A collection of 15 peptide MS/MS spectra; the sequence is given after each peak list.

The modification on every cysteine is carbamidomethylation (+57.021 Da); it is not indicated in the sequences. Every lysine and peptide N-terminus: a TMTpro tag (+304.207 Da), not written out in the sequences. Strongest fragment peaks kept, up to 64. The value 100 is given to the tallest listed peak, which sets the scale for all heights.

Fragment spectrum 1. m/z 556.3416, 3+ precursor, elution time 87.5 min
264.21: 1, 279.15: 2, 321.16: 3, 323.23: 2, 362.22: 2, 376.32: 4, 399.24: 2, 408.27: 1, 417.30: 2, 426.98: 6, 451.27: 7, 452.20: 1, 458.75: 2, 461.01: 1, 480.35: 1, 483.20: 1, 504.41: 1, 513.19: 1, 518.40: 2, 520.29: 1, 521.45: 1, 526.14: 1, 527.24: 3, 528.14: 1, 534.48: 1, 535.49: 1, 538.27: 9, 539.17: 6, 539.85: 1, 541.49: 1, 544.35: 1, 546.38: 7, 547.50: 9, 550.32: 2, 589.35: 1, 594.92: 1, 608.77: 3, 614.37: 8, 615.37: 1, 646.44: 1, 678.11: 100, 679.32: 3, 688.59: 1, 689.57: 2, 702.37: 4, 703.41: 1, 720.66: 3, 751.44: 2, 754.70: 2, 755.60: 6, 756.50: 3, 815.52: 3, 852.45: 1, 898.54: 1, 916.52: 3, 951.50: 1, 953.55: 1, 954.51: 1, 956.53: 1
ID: NIGIITHYK - almost certain
Precursor mass error: -2.0 ppm
Matched intensity: 21%
Protein match: Probable helicase senataxin (SETX, Q7Z333)
Position in protein: 2341-2349
Labelled peaks: 614.37: y2, 451.27: y1, 426.98: y4 2+, 376.32: y3 2+, 702.37: b4, 916.52: b6, 815.52: b5, 608.77: b8 2+, 527.24: b7 2+, 518.40: b7-H2O 2+, 751.44: y3, 550.32: prec-H2O 3+, 615.37: y2 iso1, 452.20: y1 iso1, 703.41: b4 iso1

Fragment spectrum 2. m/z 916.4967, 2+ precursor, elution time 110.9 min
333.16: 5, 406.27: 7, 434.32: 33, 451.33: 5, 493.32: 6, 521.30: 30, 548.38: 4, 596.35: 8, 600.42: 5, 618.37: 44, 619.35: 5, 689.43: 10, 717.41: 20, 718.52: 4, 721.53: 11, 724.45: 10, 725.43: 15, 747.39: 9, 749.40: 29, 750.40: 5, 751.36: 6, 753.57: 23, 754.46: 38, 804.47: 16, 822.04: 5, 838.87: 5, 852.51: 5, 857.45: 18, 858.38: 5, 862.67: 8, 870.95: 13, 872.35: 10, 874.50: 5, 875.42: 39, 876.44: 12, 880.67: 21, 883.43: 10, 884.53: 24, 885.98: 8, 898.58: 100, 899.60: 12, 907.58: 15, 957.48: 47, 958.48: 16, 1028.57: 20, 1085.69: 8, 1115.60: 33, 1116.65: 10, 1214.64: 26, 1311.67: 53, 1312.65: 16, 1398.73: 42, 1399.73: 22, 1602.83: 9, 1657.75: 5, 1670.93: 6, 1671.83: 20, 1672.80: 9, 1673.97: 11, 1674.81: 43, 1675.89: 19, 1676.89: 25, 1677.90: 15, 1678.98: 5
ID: ESPVSAPLEGLICR - almost certain
Precursor mass error: -2.5 ppm
Matched intensity: 50%
Protein match: Nuclear receptor corepressor 1 (NCOR1, O75376)
Position in protein: 1262-1275
Labelled peaks: 1311.67: y12, 957.48: y8, 618.37: y5 or b3, 1398.73: y13, 875.42: b6, 1115.60: y10, 434.32: b1, 521.30: b2, 1214.64: y11 or b9, 1399.73: y13 iso1, 717.41: b4, 1028.57: y9, 857.45: b6-H2O, 958.48: y8 iso1, 1312.65: y12 iso1, 804.47: b5, 907.58: prec-H2O 2+, 876.44: b6 iso1, 1116.65: y10 iso1, 689.43: a4, 747.39: y6, 1085.69: b8, 406.27: a1, 493.32: a2, 858.38: b6-H2O iso1, 1657.75: b13, 718.52: b4 iso1

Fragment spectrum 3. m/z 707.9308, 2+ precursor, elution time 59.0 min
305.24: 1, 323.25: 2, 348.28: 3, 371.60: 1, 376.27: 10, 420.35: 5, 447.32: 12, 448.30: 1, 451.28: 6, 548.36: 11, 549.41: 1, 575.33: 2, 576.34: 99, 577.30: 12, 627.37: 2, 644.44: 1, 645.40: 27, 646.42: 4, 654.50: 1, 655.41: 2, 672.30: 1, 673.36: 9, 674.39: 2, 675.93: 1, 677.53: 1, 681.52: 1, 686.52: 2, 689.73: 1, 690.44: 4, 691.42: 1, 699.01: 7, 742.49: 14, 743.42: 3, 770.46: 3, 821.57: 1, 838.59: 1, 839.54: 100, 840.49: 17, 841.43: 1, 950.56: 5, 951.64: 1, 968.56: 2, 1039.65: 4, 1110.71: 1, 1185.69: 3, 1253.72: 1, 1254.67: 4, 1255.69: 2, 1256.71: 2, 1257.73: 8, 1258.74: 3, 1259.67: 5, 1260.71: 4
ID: AAEPPPPK - almost certain
Precursor mass error: -0.5 ppm
Matched intensity: 85%
Protein match: Cyclin-K (CCNK, O75909)
Position in protein: 347-354
Labelled peaks: 839.54: y5, 576.34: b3, 645.40: y3, 840.49: y5 iso1, 742.49: y4, 577.30: b3 iso1, 447.32: b2, 548.36: y2 or a3, 376.27: b1, 673.36: b4, 699.01: prec-H2O 2+, 451.28: y1, 950.56: y6-H2O, 420.35: y5 2+, 1039.65: y7, 646.42: y3 iso1, 743.42: y4 iso1, 348.28: a1, 770.46: b5, 968.56: y6, 655.41: b4-H2O, 674.39: b4 iso1, 448.30: b2 iso1

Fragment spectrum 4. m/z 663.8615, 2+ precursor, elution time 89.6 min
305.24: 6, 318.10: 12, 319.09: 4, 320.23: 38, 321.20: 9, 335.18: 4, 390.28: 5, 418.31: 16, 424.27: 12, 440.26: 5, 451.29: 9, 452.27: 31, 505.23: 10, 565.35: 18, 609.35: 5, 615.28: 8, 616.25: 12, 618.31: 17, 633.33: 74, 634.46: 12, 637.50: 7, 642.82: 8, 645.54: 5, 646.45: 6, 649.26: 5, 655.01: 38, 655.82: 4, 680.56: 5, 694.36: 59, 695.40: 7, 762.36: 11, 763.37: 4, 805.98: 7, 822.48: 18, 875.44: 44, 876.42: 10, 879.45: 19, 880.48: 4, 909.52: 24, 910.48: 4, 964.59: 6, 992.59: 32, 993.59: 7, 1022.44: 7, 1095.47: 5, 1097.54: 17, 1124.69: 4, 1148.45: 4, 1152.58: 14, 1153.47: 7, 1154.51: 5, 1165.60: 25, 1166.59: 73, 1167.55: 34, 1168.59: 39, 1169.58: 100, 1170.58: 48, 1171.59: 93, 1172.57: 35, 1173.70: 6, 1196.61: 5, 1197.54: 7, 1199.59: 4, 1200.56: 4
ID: FLEQGICR - almost certain
Precursor mass error: -0.2 ppm
Matched intensity: 40%
Protein match: Probable helicase with zinc finger domain (HELZ, P42694)
Position in protein: 187-194
Labelled peaks: 633.33: y5, 694.36: b3, 875.44: y7, 655.01: prec-H2O 2+, 992.59: b6, 452.27: b1, 879.45: b5, 565.35: b2, 822.48: b4, 1152.58: b7, 318.10: y2-NH3, 634.46: y5 iso1, 424.27: a1, 616.25: y5-NH3, 762.36: y6, 876.42: y7 iso1, 505.23: y4, 615.28: y5-H2O, 695.40: b3 iso1, 993.59: b6 iso1, 1153.47: b7 iso1, 964.59: a6, 763.37: y6 iso1, 880.48: b5 iso1, 1124.69: a7, 335.18: y2

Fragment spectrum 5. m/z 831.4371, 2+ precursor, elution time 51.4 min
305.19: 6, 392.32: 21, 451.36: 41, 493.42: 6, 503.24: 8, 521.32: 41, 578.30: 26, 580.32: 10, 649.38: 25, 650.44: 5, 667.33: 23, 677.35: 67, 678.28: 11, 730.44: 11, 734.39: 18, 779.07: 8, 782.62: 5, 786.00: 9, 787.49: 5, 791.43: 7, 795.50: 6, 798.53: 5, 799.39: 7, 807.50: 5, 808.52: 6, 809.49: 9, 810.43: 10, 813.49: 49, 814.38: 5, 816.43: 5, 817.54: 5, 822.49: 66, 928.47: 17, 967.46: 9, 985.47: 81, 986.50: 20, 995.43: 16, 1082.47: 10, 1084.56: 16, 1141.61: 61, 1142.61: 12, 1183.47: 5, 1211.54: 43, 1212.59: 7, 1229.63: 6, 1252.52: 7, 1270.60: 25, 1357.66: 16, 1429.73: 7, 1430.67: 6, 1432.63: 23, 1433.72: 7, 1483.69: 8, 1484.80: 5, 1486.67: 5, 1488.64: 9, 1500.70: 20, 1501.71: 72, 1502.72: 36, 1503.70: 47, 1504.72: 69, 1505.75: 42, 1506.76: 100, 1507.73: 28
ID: SEGVGTCSEK - almost certain
Precursor mass error: +0.6 ppm
Matched intensity: 52%
Protein match: Zinc finger protein 609 (ZNF609, O15014)
Position in protein: 172-181
Labelled peaks: 985.47: y6, 677.35: b4, 822.49: prec-H2O 2+, 1141.61: y8, 1211.54: b9, 521.32: b2, 451.36: y1, 578.30: b3, 1270.60: y9, 649.38: a4 or y3-H2O, 667.33: y3, 392.32: b1, 986.50: y6 iso1, 734.39: b5, 928.47: y5, 1084.56: y7, 995.43: b7, 1142.61: y8 iso1, 678.28: b4 iso1, 1082.47: b8, 580.32: y2, 810.43: y4-NH3, 809.49: y4-H2O, 967.46: y6-H2O or a7, 503.24: b2-H2O, 1252.52: y9-H2O, 1212.59: b9 iso1, 817.54: b6-H2O, 807.50: a6, 1183.47: a9

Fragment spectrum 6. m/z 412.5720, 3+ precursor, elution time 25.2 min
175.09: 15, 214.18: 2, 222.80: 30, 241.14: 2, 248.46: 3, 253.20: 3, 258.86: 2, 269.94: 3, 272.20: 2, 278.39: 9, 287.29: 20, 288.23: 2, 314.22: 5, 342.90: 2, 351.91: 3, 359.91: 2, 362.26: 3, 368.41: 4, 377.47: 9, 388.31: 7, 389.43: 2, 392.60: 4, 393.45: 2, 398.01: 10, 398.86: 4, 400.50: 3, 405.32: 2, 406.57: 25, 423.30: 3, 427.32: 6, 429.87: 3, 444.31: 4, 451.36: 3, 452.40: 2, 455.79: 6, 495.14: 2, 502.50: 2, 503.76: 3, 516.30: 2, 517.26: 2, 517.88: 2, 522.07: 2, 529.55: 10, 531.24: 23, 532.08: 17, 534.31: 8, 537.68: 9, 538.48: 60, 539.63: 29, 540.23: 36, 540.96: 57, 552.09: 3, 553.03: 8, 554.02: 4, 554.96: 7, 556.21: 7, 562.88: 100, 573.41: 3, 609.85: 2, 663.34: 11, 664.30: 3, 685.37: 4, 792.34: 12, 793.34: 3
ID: TQEELRR - highly likely
Precursor mass error: -1.0 ppm
Matched intensity: 23%
Protein match: Desmoplakin (DSP, P15924)
Position in protein: 1650-1656
Labelled peaks: 222.80: y3 2+, 531.24: b6 2+, 287.29: y4 2+, 175.09: y1, 792.34: b4, 663.34: b3, 278.39: y4-H2O 2+, 534.31: b2, 444.31: y3, 793.34: b4 iso1, 573.41: y4, 664.30: b3 iso1, 517.26: b2-NH3, 516.30: b2-H2O

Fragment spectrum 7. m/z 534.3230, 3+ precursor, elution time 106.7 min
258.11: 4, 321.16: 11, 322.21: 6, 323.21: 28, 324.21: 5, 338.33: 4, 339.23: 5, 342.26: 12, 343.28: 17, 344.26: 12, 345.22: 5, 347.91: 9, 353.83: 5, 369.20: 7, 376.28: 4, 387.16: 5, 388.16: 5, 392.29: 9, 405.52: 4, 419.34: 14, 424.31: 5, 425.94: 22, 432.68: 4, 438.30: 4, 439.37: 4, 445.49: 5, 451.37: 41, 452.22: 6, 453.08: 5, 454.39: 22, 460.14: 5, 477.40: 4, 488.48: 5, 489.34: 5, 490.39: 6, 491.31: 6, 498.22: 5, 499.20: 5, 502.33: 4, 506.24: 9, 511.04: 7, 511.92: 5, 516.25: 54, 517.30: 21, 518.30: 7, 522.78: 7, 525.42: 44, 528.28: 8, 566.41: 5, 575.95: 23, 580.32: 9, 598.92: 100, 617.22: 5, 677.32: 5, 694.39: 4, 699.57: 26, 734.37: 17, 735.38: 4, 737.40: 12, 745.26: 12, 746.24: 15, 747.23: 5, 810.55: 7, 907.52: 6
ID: FLTALGNEK - highly likely
Precursor mass error: -0.6 ppm
Matched intensity: 22%
Protein match: Histone-lysine N-methyltransferase SETD2 (SETD2, Q9BYW2)
Position in protein: 88-96
Labelled peaks: 451.37: y1, 454.39: b6 2+, 425.94: b5 2+, 734.37: y4-NH3, 737.40: b4, 580.32: y2, 347.91: y3 2+, 528.28: prec-H2O 3+, 907.52: b6, 735.38: y4-NH3 iso1, 432.68: y5 2+, 694.39: y3, 376.28: y4 2+

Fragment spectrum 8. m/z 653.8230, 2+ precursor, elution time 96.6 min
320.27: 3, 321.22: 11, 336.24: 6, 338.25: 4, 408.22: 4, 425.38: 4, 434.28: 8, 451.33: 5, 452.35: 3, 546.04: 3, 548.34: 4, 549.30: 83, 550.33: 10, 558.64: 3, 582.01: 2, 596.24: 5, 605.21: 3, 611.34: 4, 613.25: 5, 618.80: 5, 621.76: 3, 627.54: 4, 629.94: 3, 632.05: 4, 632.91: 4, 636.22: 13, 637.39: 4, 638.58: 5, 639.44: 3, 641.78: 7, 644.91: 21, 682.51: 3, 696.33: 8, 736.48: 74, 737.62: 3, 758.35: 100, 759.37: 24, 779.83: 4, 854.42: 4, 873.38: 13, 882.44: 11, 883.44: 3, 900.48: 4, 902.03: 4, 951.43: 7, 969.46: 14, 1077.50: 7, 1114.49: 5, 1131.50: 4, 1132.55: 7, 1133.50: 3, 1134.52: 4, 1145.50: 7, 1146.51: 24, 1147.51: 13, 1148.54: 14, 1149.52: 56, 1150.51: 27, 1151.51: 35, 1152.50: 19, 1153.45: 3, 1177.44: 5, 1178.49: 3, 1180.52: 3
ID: EDFWSYR - almost certain
Precursor mass error: +0.0 ppm
Matched intensity: 45%
Protein match: RPA-related protein RADX (RADX, Q6NSI4)
Position in protein: 397-403
Labelled peaks: 758.35: y5, 549.30: b2, 759.37: y5 iso1, 644.91: prec-H2O 2+, 969.46: b5, 873.38: y6, 882.44: b4, 321.22: y2-NH3, 550.33: b2 iso1, 696.33: b3, 434.28: b1, 951.43: b5-H2O, 1132.55: b6, 1114.49: b6-H2O, 854.42: a4, 408.22: y3-NH3, 338.25: y2, 611.34: y4, 320.27: y2-H2O, 883.44: b4 iso1, 1133.50: b6 iso1

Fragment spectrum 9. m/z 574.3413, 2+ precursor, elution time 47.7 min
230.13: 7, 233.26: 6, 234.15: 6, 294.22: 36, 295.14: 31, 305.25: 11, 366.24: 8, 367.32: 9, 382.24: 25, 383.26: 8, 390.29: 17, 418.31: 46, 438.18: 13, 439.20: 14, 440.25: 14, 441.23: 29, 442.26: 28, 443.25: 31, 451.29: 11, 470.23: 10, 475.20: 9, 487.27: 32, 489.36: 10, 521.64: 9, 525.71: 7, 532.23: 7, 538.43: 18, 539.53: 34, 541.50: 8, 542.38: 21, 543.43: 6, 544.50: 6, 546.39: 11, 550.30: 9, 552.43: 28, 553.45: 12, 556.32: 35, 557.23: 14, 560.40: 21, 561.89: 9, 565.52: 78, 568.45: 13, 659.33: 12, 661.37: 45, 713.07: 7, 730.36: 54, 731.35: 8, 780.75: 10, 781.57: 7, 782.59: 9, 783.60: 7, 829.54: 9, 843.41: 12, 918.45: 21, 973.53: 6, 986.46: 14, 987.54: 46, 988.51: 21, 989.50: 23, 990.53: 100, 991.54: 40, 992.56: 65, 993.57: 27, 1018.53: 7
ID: IAATPAGSR - almost certain
Precursor mass error: -0.1 ppm
Matched intensity: 29%
Protein match: Protein TANC1 (TANC1, Q9C0D5)
Position in protein: 1570-1578
Labelled peaks: 565.52: prec-H2O 2+, 730.36: y8, 418.31: b1, 661.37: b4, 487.27: y5, 560.40: b3, 542.38: b3-H2O, 390.29: a1 or y4, 659.33: y7, 489.36: b2, 470.23: y5-NH3, 829.54: b6, 731.35: y8 iso1, 543.43: b3-H2O iso1, 973.53: b8

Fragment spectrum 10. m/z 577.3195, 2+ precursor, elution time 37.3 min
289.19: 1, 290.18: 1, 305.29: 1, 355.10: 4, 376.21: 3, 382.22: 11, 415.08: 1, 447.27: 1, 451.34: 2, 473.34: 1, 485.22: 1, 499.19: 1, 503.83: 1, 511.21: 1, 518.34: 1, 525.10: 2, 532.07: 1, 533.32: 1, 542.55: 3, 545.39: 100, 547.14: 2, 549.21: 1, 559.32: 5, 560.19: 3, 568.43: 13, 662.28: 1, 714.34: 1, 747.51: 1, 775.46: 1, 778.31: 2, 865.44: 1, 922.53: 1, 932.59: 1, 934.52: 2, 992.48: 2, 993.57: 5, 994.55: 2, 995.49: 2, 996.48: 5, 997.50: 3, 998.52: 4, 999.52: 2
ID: AAASGIM(+15.99)GR - highly likely
Precursor mass error: -0.1 ppm
Matched intensity: 8%
Protein match: SLAIN motif-containing protein 1 (SLAIN1, Q8ND83)
Position in protein: 510-518
Labelled peaks: 568.43: prec-H2O 2+, 376.21: b1

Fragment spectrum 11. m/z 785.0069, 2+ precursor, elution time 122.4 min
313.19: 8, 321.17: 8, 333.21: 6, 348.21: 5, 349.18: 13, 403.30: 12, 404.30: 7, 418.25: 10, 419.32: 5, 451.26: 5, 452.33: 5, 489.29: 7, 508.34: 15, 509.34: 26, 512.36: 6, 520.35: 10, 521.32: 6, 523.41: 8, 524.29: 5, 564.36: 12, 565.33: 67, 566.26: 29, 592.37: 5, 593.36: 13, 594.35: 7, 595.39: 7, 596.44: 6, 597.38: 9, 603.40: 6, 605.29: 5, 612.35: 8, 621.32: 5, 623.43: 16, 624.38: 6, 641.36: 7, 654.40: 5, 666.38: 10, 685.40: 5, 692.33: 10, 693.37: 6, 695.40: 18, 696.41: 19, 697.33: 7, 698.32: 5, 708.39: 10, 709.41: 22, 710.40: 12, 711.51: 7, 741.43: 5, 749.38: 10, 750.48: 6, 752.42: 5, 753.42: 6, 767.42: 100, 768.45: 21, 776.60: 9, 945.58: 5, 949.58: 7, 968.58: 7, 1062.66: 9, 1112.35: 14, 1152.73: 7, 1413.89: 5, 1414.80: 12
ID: LALFQAIGK - highly likely
Precursor mass error: +2.9 ppm
Matched intensity: 11%
Protein match: Epiplakin (EPPK1, P58107)
Position in protein: 131-139
Labelled peaks: 508.34: y2, 749.38: b4, 692.33: y4, 418.25: b1, 489.29: b2, 949.58: y6-H2O, 603.40: y3-H2O, 750.48: b4 iso1, 451.26: y1, 621.32: y3

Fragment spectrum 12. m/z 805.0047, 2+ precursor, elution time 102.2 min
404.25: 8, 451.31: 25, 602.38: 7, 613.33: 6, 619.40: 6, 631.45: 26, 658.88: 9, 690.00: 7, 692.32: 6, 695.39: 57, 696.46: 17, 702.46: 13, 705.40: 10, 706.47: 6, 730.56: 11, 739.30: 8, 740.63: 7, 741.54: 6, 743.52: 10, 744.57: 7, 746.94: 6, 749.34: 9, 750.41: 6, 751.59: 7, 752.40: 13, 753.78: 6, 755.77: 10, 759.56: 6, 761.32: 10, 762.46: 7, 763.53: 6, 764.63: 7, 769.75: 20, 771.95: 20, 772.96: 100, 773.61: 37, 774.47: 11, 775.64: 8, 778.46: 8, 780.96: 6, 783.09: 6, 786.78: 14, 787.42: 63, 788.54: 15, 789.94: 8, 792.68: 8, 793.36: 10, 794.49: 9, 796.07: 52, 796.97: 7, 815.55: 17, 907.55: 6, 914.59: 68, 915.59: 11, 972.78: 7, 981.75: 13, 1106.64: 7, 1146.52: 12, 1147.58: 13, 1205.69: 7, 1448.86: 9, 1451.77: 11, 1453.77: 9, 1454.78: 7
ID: VQGLLVPM(+15.99)K - highly likely
Precursor mass error: +1.2 ppm
Matched intensity: 31%
Protein match: Nuclear pore complex protein Nup214 (NUP214, P35658)
Position in protein: 84-92
Labelled peaks: 914.59: b6, 695.39: y3, 796.07: prec-H2O 2+, 451.31: y1, 815.55: b5, 696.46: y3 iso1, 702.46: b4, 915.59: b6 iso1, 794.49: y4, 404.25: b1, 1205.69: y8, 907.55: y5

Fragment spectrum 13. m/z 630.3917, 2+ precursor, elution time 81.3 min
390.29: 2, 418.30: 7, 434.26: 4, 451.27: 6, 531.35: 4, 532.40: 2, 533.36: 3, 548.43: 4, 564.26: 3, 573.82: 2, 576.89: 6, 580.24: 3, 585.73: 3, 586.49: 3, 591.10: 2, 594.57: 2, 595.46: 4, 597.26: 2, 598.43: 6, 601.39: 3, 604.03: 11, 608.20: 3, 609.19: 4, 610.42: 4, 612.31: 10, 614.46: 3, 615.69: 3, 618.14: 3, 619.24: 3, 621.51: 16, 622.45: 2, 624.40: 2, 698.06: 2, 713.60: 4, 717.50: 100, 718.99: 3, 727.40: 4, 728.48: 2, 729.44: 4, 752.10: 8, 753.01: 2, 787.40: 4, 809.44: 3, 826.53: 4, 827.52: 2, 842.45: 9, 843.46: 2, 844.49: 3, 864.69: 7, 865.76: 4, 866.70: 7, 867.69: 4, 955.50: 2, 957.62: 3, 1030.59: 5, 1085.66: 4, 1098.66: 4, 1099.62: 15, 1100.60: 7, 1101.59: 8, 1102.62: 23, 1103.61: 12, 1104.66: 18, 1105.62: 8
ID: LLQQGLQR - highly likely
Precursor mass error: +0.5 ppm
Matched intensity: 15%
Protein match: Ubinuclein-2 (UBN2, Q6ZU65)
Position in protein: 876-883
Labelled peaks: 621.51: prec-H2O 2+, 842.45: y7, 418.30: b1, 787.40: b4, 729.44: y6, 1085.66: b7, 531.35: b2, 826.53: b5-H2O, 844.49: b5, 601.39: y5, 957.62: b6, 843.46: y7 iso1, 390.29: a1

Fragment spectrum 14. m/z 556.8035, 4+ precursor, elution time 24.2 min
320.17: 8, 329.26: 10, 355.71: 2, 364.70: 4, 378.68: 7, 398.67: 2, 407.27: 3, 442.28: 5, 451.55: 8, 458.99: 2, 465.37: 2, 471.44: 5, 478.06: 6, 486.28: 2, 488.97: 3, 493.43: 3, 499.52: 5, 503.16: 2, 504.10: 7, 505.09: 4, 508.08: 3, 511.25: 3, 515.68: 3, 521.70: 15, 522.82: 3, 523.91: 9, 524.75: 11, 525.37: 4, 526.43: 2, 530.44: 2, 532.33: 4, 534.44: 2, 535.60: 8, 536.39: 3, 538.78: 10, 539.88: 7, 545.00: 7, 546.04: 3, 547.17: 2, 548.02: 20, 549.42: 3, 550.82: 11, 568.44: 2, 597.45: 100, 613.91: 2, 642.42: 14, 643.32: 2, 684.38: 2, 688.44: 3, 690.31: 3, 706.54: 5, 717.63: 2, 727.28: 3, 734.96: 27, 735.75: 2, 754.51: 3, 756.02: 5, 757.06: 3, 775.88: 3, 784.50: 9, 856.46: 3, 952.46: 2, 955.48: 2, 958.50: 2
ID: HSQVGQGESAGSKTSR - almost certain
Precursor mass error: -0.2 ppm
Matched intensity: 15%
Protein match: Filaggrin (FLG, P20930)
Position in protein: 1573-1588
Labelled peaks: 734.96: y12 2+, 642.42: y10 2+, 329.26: b3 2+, 784.50: y13 2+, 442.28: b1

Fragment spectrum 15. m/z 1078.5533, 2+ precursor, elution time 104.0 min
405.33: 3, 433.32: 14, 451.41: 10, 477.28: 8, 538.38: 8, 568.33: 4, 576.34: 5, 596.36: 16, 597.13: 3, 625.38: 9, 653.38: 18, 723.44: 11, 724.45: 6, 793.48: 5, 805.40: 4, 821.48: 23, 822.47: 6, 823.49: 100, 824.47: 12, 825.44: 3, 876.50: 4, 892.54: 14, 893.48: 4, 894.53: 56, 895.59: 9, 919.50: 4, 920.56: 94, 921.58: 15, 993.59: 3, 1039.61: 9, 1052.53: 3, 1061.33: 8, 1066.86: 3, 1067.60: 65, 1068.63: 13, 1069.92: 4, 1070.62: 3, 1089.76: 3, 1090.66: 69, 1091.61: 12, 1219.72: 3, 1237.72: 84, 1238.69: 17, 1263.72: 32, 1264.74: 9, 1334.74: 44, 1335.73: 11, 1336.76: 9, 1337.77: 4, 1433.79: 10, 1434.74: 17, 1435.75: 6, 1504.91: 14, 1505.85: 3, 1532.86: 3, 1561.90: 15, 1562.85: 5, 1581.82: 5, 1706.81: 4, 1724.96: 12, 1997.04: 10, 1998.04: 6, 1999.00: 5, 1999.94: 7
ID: GDVFPSYTCTCLK - highly likely
Precursor mass error: -0.9 ppm
Matched intensity: 7%
Protein match: Lactadherin (MFGE8, Q08431)
Position in protein: 47-59
Labelled peaks: 433.32: y1-H2O, 723.44: b4, 451.41: y1, 1433.79: y9, 625.38: y7 2+, 477.28: b2, 576.34: b3, 1070.62: b7, 1052.53: b7-H2O

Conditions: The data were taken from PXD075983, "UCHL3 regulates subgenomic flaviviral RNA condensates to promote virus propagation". In terms of species, the sample is from Homo sapiens. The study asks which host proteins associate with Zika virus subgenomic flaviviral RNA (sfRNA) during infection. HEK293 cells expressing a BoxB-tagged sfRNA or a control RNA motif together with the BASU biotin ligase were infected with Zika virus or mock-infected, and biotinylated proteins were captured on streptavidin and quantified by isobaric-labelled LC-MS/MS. Sample conditions: strain: HEK293; material: streptavidin pulldown of cell lysate; extract: biotinylated proteins (BASU proximity labelling, streptavidin enrichment); mixed conditions: ZIKV sfRNA-BoxB or control RNA motif, Zika virus or mock infection. The proteins underwent trypsin digestion. Recorded with CID fragmentation (instrument: Q Exactive HF). Fragment masses are of low resolution, good to about 0.5 m/z.